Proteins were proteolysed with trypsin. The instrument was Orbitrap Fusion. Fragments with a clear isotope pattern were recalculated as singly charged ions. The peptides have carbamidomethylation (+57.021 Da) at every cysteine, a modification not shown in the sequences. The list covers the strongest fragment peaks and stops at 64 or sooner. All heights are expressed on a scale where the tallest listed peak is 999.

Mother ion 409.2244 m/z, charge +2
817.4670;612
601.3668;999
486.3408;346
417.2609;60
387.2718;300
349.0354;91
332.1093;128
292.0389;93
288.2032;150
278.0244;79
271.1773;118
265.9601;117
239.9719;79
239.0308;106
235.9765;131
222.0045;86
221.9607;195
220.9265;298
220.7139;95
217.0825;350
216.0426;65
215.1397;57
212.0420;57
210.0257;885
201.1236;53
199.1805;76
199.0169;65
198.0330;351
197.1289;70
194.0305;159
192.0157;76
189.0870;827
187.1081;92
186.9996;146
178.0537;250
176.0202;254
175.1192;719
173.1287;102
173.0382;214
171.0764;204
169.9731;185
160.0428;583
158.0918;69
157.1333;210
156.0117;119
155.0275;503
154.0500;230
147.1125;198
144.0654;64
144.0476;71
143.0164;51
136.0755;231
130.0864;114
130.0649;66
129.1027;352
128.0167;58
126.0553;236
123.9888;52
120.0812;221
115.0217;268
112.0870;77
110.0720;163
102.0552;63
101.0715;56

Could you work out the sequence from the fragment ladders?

Precursor (2+) at m/z 409.2244: neutral mass 816.434 Da.

Starting from water plus a proton (19.018), the y series reads from the C-terminus:
y1 175.1192: +156.1014 = R
y2 288.2032: +113.0840 = L/I
y3 387.2718: +99.0686 = V
y4 486.3408: +99.0690 = V
y5 601.3668: +115.0260 = D
Intact peptide (MH+) less the final y ion: 216.07 = a gap that fits D + T, or E + S (order open)

The b-ion series, read from the N-terminus, with a start of 1.007 (one proton):
b2 217.0825: +216.0752 = a gap that fits D + T, or E + S (order open)
b3 332.1093: +115.0268 = D

These singly charged ions give only part of the sequence: <gap 216.0752>DVVLR. Leu and Ile weigh the same, so both are written L.

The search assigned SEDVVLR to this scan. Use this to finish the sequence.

SE accounts for the 216.0752 gap (calc. 216.075).
Its calculated mass is 816.434 Da, and the precursor gives 816.434.

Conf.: 0.98
Explained peaks:
- y1+, 175.1192
- y2+, 288.2032
- y3+, 387.2718
- y4+, 486.3408
- y5+, 601.3668
- b2+, 217.0825
- b3+, 332.1093
- y1-NH3+, 158.0918
- y2-NH3+, 271.1773
- a2+, 189.0870
- E immonium, 102.0552
- R-NH3 immonium, 112.0870